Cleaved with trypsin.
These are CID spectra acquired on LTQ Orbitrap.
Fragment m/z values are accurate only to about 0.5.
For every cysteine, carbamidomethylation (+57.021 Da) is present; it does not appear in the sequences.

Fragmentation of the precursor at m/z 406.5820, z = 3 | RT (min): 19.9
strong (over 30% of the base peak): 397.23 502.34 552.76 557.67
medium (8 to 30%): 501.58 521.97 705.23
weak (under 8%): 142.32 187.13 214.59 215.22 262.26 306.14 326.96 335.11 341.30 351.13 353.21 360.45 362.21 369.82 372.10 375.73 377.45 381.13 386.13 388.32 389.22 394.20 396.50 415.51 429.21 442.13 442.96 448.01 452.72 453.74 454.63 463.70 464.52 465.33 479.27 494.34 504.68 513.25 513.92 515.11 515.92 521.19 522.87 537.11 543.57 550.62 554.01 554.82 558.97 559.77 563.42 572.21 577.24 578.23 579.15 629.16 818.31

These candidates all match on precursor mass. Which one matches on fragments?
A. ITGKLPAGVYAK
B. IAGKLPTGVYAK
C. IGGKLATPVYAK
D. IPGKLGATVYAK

Answer: A
A count of matched b and y ions gives 12 for A, 5 for B, 4 for C and 6 for D.

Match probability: 0.99
Ions assigned: y11++ at 552.76, y10++ at 502.34, y7+ at 705.23, y8+ at 818.31, y5+ at 537.11, b5+ at 513.25, y3+ at 381.13